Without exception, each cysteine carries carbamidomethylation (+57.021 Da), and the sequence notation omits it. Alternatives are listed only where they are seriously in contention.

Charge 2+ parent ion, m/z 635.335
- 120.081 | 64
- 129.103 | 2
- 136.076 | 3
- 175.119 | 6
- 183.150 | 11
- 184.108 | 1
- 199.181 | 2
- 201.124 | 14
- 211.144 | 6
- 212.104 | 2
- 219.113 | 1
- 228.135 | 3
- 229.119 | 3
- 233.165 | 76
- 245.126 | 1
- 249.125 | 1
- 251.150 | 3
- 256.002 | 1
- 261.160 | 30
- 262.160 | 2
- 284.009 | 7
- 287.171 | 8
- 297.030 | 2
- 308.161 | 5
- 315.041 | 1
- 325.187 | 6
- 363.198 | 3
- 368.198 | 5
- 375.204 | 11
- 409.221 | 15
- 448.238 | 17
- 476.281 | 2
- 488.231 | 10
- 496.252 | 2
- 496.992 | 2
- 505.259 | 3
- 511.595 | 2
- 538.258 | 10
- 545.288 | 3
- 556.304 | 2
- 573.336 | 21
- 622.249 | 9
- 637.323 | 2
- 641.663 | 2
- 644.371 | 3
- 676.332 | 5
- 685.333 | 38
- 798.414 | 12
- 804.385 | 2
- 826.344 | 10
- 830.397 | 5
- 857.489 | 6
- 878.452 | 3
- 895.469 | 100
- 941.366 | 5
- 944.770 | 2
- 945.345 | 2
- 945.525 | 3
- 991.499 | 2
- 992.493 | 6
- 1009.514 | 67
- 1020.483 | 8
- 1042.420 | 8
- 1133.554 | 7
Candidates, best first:
- FINPIFEFSR (99%)
Modified residues: none | Explained intensity: 73% | Precursor neutral mass: 1268.655 Da
Fragment annotation:
- 895.469: y7
- 233.165: a2
- 1009.514: y8
- 120.081: immonium F
- 685.333: y5
- 261.160: b2
- 448.238: y7^2
- 409.221: y3
- 798.414: y6
- 183.150: int PI-CO
- 375.204: b3
- 538.258: y4
- 211.144: int PI
- 175.119: y1
- 325.187: int INP
- 992.493: y8-NH3
- 505.259: y8^2
- 228.135: int IN
- 212.104: int NP
- 496.252: y8-H2O^2
- 991.499: b8-NH3
- 245.126: y2-NH3
- 184.108: int NP-CO

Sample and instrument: The sample under study is from Homo sapiens. Fragmentation used: HCD.